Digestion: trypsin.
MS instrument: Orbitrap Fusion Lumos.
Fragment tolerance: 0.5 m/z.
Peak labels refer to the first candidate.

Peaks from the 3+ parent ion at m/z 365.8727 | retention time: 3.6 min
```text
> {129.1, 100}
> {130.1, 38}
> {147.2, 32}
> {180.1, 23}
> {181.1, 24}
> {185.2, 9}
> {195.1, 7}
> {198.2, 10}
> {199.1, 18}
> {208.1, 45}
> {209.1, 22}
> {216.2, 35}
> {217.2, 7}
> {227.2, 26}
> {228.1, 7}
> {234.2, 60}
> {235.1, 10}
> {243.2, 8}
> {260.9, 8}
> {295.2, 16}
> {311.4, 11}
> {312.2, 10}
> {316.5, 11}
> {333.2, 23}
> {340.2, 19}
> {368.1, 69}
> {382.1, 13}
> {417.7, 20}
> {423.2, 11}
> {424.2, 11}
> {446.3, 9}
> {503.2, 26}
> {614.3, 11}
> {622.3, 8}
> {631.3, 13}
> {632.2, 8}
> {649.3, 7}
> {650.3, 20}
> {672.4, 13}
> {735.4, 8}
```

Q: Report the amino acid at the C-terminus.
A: Lysine, written K.

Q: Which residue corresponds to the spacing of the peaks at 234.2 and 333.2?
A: Here the gap is 99.0, a match for valine (V) with its residue mass of 99.1.

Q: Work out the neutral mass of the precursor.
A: 1094.596 Da, obtained as 3 × (m/z − 1.00728).

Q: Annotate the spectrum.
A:
  129.1 y1-H2O
  234.2 y2
  216.2 y2-H2O
  147.2 y1
  503.2 b5-H2O
  181.1 a2
  333.2 y3
  650.3 b6
  672.4 y6
  424.2 b4
  446.3 y4
  735.4 a7

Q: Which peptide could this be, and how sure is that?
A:
1. (pyro)-QPSKPEIVSK, 99%

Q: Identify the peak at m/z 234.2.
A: Assignment for m/z 234.2: y2, i.e. the last 2 residues (SK), charge 1+.

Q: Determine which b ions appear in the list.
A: b4 and b6.

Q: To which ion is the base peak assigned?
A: The peak at m/z 129.1 belongs to y1-H2O, i.e. the last residue (K), charge 1+ after loss of water.